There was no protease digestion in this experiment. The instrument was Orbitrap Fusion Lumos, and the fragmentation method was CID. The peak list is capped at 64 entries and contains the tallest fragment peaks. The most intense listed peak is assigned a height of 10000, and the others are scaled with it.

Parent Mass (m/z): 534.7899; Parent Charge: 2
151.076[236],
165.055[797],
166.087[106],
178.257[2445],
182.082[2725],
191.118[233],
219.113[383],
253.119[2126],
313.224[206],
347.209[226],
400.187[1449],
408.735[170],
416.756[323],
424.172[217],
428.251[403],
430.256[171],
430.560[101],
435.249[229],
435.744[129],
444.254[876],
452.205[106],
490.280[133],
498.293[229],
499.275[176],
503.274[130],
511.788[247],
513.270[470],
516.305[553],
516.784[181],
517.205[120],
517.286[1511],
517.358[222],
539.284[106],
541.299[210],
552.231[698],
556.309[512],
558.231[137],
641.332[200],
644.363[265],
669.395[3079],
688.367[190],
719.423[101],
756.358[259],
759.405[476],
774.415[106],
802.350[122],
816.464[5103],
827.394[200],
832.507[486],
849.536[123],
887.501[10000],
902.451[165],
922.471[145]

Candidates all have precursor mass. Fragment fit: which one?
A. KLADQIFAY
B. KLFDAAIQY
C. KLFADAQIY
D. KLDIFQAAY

Option A: KLADQIFAY.

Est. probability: 99%
Identified fragments:
mz,ion
182.082,y1
191.118,internal-FA-CO
219.113,internal-FA
253.119,y2
313.224,b3
400.187,y3
408.735,b7(2+)
428.251,b4
435.249,b8-H2O(2+)
435.744,b8-NH3(2+)
444.254,b8(2+)
513.270,y4
539.284,b5-NH3
556.309,b5
641.332,y5
669.395,b6
756.358,y6
816.464,b7
827.394,y7
887.501,b8
922.471,y8-H2O
Further peaks fit a co-eluting peptide: LSTTIQEEF (2+, m/z 534.27): y1 166.087, y3 424.172, b5 516.305, y4 552.231, b6 644.363, b8 902.451